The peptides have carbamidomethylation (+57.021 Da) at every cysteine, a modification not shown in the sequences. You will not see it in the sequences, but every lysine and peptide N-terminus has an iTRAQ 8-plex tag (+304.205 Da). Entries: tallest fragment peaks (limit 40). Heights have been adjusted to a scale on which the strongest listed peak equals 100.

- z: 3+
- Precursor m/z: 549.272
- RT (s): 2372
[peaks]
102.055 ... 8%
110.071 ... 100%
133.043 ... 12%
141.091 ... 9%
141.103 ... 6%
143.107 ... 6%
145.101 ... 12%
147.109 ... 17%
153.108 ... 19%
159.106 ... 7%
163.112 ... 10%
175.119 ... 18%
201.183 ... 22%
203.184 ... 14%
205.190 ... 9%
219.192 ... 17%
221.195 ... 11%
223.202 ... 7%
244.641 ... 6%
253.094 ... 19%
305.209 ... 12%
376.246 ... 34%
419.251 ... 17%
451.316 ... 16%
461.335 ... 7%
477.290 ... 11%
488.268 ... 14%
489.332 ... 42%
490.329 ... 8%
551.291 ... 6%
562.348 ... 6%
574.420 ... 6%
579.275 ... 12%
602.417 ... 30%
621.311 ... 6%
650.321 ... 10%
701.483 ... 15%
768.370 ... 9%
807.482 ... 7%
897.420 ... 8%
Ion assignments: y1 +R (175.119); y5 (621.311); y6 +F (768.370); y7 +E (897.420); b1 +N (419.251); b2 +C (579.275); b3 +A (650.321); a2 (551.291); immonium E (102.055); immonium C(cam) (133.043); intact tag (305.209)
Sequence: NCAVEFNFGQR, probability 90%
Calculated monoisotopic mass: 1644.7985 Da
Matched intensity: 20%
Backbone bonds with an ion: 7 of 10
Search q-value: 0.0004
Source protein: Heteroous nuclear ribonucleoprotein U like 1 (HNRNPUL1, A0A452EQB5)
Residues: 354-364
Measured neutral mass: 1644.794 Da
Order not shown by the fragments: N7-Q10

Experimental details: The sample is from Capra hircus. Sample details: strain: Anhui white goat; material: ovary; itraq mix: prepubertal and pubertal ovaries. Protein cleavage by trypsin. Instrument: Q Exactive HF.